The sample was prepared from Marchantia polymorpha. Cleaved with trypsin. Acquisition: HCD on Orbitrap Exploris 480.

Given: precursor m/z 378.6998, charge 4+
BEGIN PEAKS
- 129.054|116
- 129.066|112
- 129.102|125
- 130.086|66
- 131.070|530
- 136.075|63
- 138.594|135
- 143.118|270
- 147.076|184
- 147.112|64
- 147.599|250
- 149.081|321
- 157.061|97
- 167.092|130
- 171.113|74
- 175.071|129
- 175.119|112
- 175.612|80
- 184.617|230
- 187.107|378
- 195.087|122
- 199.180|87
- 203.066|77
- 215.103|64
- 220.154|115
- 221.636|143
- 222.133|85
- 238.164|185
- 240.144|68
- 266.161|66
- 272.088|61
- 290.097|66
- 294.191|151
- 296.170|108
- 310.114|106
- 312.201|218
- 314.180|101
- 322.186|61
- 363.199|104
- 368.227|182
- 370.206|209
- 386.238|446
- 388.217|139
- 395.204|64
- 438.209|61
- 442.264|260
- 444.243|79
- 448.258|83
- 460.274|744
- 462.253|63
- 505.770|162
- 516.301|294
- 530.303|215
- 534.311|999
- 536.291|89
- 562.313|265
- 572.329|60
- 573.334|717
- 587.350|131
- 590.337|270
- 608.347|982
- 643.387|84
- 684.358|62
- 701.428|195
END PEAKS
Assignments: 175.119 [y1+], 363.199 [y3+], 573.334 [y5+], 701.428 [y6+], 448.258 [y8++], 505.770 [y9++], 562.313 [y10++], 175.071 [b2+], 290.097 [b3+], 157.061 [b2-H2O+], 272.088 [b3-H2O+], 147.076 [a2+]
Match: SSDVLDGHKPITSR 99%
Calculated monoisotopic mass: 1510.7740 Da | Mass error: -2.6 ppm | Intensity explained: 18% | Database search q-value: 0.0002 | Order taken from the database: G7-H8, P10-I11, T12-S13